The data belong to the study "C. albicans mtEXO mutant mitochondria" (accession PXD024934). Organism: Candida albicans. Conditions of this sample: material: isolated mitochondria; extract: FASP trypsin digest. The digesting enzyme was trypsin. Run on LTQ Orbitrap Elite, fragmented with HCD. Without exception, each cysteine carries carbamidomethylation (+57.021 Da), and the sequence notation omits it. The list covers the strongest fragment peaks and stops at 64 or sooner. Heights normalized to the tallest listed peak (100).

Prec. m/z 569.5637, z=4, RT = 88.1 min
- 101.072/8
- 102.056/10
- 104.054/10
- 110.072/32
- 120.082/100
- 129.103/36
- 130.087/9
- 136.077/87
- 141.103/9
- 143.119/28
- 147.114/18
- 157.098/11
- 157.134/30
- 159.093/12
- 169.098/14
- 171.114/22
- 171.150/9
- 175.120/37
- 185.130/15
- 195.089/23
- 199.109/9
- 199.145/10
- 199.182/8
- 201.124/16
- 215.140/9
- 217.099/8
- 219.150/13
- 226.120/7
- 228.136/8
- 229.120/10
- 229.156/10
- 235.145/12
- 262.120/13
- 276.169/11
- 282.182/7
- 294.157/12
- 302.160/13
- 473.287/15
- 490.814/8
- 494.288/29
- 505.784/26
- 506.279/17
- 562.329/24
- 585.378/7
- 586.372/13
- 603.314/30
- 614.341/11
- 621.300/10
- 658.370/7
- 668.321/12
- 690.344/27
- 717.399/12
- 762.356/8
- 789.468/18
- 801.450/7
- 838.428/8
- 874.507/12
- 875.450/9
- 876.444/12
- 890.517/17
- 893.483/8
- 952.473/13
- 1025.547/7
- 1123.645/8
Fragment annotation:
  102.056 imm. E
  110.072 imm. H
  136.077 imm. Y
  175.120 y1
  195.089 b2
  228.136 int. LGG
  276.169 y2
  282.182 int. PAL
  294.157 b3
  302.160 y5^2
  505.784 b11^2
  562.329 b12^2
  603.314 y5
  690.344 y6
  876.444 y8
  1123.645 b12
Best match: GHVLLGGHAPALIYSVSPTETR 0.90
Modifications: none
Matched intensity: 34%
Bonds covered: 9 of 21
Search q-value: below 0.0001
Protein match: Squalene epoxidase ERG1 (ERG1, Q92206)
Position in protein: 238-259
Measured neutral mass: 2274.226 Da
Residues whose order the peaks leave open: G1-H2, L4-A11, I13-Y14, S15-V16, P18-E20